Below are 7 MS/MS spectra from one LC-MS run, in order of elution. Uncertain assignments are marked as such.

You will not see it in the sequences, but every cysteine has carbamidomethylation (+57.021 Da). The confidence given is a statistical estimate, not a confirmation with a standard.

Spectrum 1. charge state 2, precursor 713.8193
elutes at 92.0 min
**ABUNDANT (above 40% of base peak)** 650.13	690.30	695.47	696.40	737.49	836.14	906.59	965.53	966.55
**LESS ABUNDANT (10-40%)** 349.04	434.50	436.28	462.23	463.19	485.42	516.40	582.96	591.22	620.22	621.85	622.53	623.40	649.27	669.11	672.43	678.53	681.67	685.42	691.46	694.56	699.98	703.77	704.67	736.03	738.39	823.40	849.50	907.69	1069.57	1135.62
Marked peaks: y8 (965.53), y6 (737.49), y11^2 (650.13), y8 isotope (966.55), b7 (690.30), y7 (836.14), b7 isotope (691.46), y4 (463.19), prec-H2O^2 (704.67), y6 isotope (738.39), b6 (591.22), b4 (349.04), b7-H2O (672.43), y12^2 (685.42), b5 (462.23), y10 (1135.62)
Top hit: GAYGIEVNCDSNK (99%)
Error: +3.2 ppm
Cleavages seen: 8 of 12
Protein: VWFD domain-containing protein (A0A516EZ43)
Organism: Amphora coffeiformis
Observed mass: 1425.624 Da
Order taken from the database: N8-C9, D10-K13

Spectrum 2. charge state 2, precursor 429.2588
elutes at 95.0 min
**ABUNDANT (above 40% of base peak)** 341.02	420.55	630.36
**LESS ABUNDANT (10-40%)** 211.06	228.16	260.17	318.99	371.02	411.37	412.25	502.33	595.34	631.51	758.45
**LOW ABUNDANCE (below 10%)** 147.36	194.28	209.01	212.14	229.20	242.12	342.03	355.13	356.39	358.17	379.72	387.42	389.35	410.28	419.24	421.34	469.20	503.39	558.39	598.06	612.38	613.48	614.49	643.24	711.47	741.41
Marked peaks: y5 (630.36), prec-H2O^2 (420.55), y5 isotope (631.51), b2 (228.16), y2 (260.17), b2-NH3 (211.06), y4 (502.33), y6 (758.45), y5-H2O (612.38), y6^2 (379.72), y3 (389.35), b4 (469.20), b6 (711.47), y4 isotope (503.39), y6-NH3 (741.41), y2-H2O (242.12)
Top hit: VQQIEIK (99%)
Error: +1.4 ppm
Cleavages seen: 6 of 6
Protein: Choice-of-anchor A domain-containing protein (ACOF00016_LOCUS346, A0A7S3KY60)
Organism: Amphora coffeiformis
Observed mass: 856.503 Da
Order taken from the database: none

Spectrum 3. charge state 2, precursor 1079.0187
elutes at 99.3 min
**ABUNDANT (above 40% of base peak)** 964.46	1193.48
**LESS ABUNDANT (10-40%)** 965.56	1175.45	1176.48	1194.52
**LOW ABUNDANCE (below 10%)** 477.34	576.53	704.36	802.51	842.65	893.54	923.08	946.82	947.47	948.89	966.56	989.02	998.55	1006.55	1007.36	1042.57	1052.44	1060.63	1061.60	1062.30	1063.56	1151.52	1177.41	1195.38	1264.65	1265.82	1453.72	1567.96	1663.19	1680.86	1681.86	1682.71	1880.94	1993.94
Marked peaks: nothing assigned
Top hit: unassigned
Observed mass: 2156.023 Da

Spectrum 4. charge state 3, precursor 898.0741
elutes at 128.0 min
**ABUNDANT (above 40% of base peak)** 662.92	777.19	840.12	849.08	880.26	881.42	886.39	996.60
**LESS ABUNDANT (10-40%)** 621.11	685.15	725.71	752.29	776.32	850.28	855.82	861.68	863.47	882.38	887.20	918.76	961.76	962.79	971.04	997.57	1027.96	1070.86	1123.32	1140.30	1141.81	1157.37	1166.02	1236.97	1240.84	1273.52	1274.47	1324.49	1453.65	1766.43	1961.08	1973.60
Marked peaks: b11 (996.60), y15^2 (849.08), b14^2 (662.92), y15-H2O^2 or b9 (840.12), b11 isotope (997.57), b19^2 (971.04), y7 (752.29), y11^2 (621.11), y18^2 (962.79), b25^2 (1273.52), b16^2 (776.32), y8-H2O (863.47), b14 (1324.49), y12^2 (685.15), y21^2 (1123.32), b22^2 (1166.02)
Top hit: TTGSTSFSAGVDNVQVLM(ox)ECTEGGTK (90%)
Error: +0.0 ppm
Cleavages seen: 9 of 25
Protein: VWFD domain-containing protein (A0A516EZ45)
Organism: Amphora coffeiformis
Observed mass: 2691.200 Da
Order taken from the database: T1-T5, S6-S8, A9-V11, D12-V14, L17-E19, C20-E22, G23-T25

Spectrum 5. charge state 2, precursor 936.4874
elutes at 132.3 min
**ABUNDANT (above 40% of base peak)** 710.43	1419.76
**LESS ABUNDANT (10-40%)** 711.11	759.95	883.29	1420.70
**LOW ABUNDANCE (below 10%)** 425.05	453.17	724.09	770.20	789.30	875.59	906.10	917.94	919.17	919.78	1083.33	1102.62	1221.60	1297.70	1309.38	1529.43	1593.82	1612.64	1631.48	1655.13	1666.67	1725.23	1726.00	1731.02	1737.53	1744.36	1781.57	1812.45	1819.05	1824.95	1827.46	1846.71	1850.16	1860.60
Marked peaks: y13^2 (710.43), y13 (1419.76), y14^2 (759.95), y13 isotope (1420.70), b4 (453.17), b16 (1726.00), b7 (770.20), b15 (1612.64), b10 (1083.33), b12-H2O (1309.38), y10 (1102.62), a4 (425.05), y7 (789.30)
Top hit: (pyro)-QEIVPGYSLLEDGEVLK (90%)
Error: +2.0 ppm
Cleavages seen: 6 of 16
Protein: VWFD domain-containing protein (A0A516EZ61)
Organism: Amphora coffeiformis
Observed mass: 1870.960 Da
Order taken from the database: Q1-I3, P5-Y7, S8-L10, E11-V15

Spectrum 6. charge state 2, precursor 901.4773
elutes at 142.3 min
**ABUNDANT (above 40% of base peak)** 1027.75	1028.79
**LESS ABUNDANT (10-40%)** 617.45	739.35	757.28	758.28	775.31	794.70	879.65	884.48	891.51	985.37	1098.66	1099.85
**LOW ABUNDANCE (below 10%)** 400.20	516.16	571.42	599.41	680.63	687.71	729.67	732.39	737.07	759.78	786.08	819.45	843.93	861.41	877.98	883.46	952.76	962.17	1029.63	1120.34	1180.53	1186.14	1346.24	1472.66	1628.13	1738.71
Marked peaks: y10 (1027.75), y10 isotope (1028.79), b7-H2O (757.28), b7 (775.31), y6 or b5 (617.45), y11 (1098.66), b7-H2O isotope (758.28), y15^2 (794.70), y11 isotope (1099.85), b9 (985.37), y8-H2O^2 (400.20), b4 (516.16), b16 (1628.13)
Top hit: TIWDTSAPITVQGGSLR (90%)
Error: +1.7 ppm
Cleavages seen: 6 of 16
Protein: Uncharacterized protein (ACOF00016_LOCUS8861, A0A7S3P7V3)
Organism: Amphora coffeiformis
Observed mass: 1800.940 Da
Order taken from the database: T1-I2, W3-D4, T5-S6, P8-I9, T10-L16

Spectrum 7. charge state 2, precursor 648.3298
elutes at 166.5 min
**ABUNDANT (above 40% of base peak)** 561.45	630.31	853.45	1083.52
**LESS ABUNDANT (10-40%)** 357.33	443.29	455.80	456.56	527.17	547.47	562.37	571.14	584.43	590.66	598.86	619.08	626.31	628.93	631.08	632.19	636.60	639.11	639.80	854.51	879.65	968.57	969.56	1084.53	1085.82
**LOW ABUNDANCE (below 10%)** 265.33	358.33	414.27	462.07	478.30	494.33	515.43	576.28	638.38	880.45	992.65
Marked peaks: y9 (1083.52), y7 (853.45), y9 isotope (1084.53), y7 isotope (854.51), b4 (443.29), y8 (968.57), y10^2 (598.86), y4 (494.33)
Top hit: VLDDPDFSFIK (99%)
Error: +0.4 ppm
Cleavages seen: 5 of 10
Observed mass: 1294.645 Da
Order taken from the database: P5-F7, S8-K11

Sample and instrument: In terms of species, the sample is from Amphora coffeiformis. Digestion: trypsin. Fragment tolerance: 0.5 m/z.